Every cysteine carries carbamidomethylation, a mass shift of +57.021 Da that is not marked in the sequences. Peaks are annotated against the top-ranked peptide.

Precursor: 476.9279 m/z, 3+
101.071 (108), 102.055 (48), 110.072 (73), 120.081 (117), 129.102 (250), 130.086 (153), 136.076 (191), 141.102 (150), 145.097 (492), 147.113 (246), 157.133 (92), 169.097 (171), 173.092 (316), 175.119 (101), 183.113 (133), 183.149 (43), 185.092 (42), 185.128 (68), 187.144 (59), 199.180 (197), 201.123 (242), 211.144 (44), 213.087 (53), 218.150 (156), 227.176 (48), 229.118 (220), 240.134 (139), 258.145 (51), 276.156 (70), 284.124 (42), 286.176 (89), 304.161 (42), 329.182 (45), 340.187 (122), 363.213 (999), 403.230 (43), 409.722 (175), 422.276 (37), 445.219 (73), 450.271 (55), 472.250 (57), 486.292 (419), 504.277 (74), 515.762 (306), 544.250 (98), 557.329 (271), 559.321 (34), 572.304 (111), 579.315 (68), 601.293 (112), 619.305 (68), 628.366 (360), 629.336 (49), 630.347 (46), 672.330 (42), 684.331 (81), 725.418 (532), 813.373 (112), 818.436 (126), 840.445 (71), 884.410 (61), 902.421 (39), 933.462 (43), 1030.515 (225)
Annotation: imm E 102.055; y1-H2O+ 129.102; y1-NH3+ 130.086; a2+ 145.097; y1+ 147.113; b2+ 173.092; y2-NH3+ 201.123; y2+ 218.150; b3+ 286.176; y3-H2O+ 329.182; y7++ 409.722; internal-DSRL 472.250; y9++ 515.762; y10++ 572.304; internal-PDSRLD 684.331; y7+ 818.436; y8+ 933.462; y9+ 1030.515
What it could be:
- TAILPDSRLDEAK: secure
Formula: C61H105N17O22; Mass error: -0.1 ppm; Intensity explained: 34%; Backbone bonds with an ion: 7 of 12; Protein match: Sidoreflexin (sfxn2, A0A8C4INY6); Residues: 33-45; Protein's organism: Dicentrarchus labrax

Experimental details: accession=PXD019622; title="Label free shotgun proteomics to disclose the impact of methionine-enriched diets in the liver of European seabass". Sample species: Dicentrarchus labrax. Experimental condition: material: liver; time: 85 days of feeding. The protein sample was treated with trypsin for digestion. The data come from Q Exactive.